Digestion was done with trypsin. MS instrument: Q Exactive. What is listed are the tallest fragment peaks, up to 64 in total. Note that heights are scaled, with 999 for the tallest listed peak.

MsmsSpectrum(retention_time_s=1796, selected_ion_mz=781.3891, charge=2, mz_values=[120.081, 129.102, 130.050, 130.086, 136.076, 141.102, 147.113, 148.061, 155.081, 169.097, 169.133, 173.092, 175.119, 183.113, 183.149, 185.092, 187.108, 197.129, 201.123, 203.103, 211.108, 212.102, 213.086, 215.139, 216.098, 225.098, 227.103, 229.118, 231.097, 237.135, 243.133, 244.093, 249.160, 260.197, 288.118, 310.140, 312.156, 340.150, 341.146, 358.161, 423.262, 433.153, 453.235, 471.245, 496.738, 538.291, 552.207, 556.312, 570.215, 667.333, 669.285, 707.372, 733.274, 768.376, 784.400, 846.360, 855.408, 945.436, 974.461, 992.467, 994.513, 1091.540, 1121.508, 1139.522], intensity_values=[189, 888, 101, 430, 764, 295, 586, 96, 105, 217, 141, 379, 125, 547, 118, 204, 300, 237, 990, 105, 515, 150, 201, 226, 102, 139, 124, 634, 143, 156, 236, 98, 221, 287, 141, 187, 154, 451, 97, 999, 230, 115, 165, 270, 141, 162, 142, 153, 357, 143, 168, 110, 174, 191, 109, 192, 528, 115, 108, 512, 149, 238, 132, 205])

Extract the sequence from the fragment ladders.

The precursor ion at m/z 781.3891 carries charge 2+, so its neutral mass is 1560.764 Da.

y series from the C-terminal end, starting value H2O + H+ (19.018):
y1 147.113: +128.095 = K
y2 260.197: +113.084 = L/I
y3 423.262: +163.065 = Y
y4 538.291: +115.029 = D
y5 667.333: +129.042 = E
y6 768.376: +101.043 = T
y7 855.408: +87.032 = S
y8 992.467: +137.059 = H
y9 1091.540: +99.073 = V
Last y ion to whole peptide (MH+): 470.23 = a gap, left open

b ions: N-terminus first, starting mass one proton (1.007):
b2 229.118: +228.111 = tentatively D + L/I, or E + V, or M + P, order unknown
b3 358.161: +129.043 = E
b4 471.245: +113.084 = L/I
b6 707.372: +236.127 = tentatively H + V, order unknown
b 1139.522: +432.150 = a gap, left open
End of the b ladder to MH+ - H2O: 404.24 = a gap, left open

These singly charged ions give only part of the sequence: <gap 228.111>ELVHSTEDYLK. L is written for L/I.

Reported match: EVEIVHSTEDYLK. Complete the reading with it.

228.111: EV, 228.111 by calculation
Peptide mass: 1560.767 Da (calculated).

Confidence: high
Annotated peaks: 147.113 is y1, 260.197 is y2, 423.262 is y3, 538.291 is y4, 667.333 is y5, 768.376 is y6, 855.408 is y7, 992.467 is y8, 496.738 is y8^2+, 1091.540 is y9, 229.118 is b2, 358.161 is b3, 471.245 is b4, 707.372 is b6, 1139.522 is b10, 129.102 is y1-H2O, 130.086 is y1-NH3, 974.461 is y8-H2O, 211.108 is b2-H2O, 340.150 is b3-H2O, 453.235 is b4-H2O, 1121.508 is b10-H2O, 201.123 is a2, 203.103 is internal TE-CO, 213.086 is internal TE-H2O, 215.139 is internal EI-CO, 225.098 is internal HS, 231.097 is internal TE, 237.135 is internal VH, 243.133 is internal EI, 136.076 is Imm-Y